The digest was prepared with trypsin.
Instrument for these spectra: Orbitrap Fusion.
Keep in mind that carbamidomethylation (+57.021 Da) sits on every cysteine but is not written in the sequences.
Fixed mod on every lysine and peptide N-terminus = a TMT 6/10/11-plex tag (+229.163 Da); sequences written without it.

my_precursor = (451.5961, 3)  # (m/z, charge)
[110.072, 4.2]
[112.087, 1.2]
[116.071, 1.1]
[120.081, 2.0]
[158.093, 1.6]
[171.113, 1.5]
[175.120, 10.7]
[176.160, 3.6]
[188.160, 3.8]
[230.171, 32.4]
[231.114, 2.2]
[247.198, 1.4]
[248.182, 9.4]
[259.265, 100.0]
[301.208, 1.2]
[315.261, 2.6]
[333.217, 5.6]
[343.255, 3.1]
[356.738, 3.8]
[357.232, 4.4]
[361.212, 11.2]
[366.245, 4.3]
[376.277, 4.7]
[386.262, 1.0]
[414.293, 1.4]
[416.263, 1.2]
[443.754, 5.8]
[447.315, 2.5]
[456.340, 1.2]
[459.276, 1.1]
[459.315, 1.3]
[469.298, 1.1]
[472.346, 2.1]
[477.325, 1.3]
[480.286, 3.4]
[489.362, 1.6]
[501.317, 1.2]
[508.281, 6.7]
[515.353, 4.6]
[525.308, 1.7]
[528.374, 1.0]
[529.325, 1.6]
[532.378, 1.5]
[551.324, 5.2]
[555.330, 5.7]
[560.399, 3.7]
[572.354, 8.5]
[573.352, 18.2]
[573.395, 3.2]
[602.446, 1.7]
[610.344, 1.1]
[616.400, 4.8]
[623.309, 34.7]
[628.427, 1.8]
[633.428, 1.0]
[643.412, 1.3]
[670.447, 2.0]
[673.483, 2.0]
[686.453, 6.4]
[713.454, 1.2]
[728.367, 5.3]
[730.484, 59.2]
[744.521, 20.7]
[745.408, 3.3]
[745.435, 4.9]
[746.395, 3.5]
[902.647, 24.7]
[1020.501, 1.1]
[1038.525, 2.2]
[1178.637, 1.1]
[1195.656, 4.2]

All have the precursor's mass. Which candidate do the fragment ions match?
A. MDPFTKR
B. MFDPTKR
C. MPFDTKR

Result: B, MFDPTKR. Matched b and y ions per candidate: 4 for A, 7 for B and 4 for C.

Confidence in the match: confident, 99%
Fragment assignments: 730.48 -> y4; 623.31 -> b3; 230.17 -> intact tag; 361.21 -> b1; 175.12 -> y1; 508.28 -> b2; 333.22 -> a1; 616.40 -> y3-NH3; 515.35 -> y2-NH3; 357.23 -> y4-NH3^2; 356.74 -> y4-H2O^2; 480.29 -> a2; 120.08 -> F immonium; 158.09 -> y1-NH3; 532.38 -> y2; 713.45 -> y4-NH3; 112.09 -> R-NH3 immonium; 633.43 -> y3